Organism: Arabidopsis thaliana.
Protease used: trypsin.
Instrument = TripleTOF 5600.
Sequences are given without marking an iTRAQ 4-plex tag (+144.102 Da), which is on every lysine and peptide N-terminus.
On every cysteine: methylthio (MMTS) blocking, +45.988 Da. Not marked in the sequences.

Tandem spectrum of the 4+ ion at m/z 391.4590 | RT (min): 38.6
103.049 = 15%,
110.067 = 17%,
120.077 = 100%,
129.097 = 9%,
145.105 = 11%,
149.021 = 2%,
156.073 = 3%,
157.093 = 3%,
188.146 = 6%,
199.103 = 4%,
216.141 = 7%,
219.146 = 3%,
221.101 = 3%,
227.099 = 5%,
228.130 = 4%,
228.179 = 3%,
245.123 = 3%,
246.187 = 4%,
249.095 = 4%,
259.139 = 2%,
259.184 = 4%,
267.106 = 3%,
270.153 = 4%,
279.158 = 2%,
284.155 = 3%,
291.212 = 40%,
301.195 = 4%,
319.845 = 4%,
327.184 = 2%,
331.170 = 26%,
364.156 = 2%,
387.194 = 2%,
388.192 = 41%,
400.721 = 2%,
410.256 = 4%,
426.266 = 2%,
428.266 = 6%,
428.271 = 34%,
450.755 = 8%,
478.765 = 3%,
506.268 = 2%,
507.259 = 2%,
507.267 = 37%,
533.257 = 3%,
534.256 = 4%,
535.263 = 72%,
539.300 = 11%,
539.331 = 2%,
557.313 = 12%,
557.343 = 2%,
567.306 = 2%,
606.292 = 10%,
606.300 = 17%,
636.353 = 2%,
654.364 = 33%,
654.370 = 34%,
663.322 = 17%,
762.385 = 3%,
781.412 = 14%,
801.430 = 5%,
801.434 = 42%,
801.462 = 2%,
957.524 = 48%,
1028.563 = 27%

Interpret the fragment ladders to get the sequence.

For precursor m/z 391.4590 and charge 4+: neutral mass 1561.807 Da.

y ladder from the C-terminus, baseline water + proton = 19.018:
y1 291.212: +272.194 = K(+144.10)
y2 428.271: +137.059 = H
y3 557.313: +129.042 = E
y4 654.370: +97.057 = P
y5 801.434: +147.064 = F
y 957.524: +156.090 = a gap (could be R, or G + V, in either order)
y 1028.563: +71.039 = A
Delta (MH+ - last y): 534.25 = a gap (residues unknown)

b series, read from the N-terminus, starting from a proton (1.007):
b 331.170: +330.163 = a gap (could be W, or A + D, or E + G, after taking off the terminal +144.10, in either order)
b 388.192: +57.022 = G
b 535.263: +147.071 = F
b 606.300: +71.037 = A
b 663.322: +57.022 = G
b 762.385: +99.063 = V

Combined: [330.163 Da]GFAGVFPEHK. These steps give only the mass of each gap.

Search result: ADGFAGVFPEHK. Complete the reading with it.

- [iTRAQ4plex]-AD: calculated 330.166, observed 330.163
Whole peptide: calculated 1561.813 Da, measured 1561.807.

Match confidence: high
Fragment annotation: y1 = 291.21 | y2 = 428.27 | y3 = 557.31 | y3²⁺ = 279.16 | y4 = 654.37 | y5 = 801.43 | y6²⁺ = 450.76 | y7 = 957.52 | y7³⁺ = 319.85 | y8 = 1028.56 | b2 = 331.17 | b3 = 388.19 | b4 = 535.26 | b5 = 606.30 | b6 = 663.32 | b7 = 762.39 | y3-H2O = 539.30 | y3-H2O²⁺ = 270.15 | y4-H2O = 636.35 | y8-NH3²⁺ = 506.27 | a4 = 507.27 | int EH-H2O = 249.10 | int EH = 267.11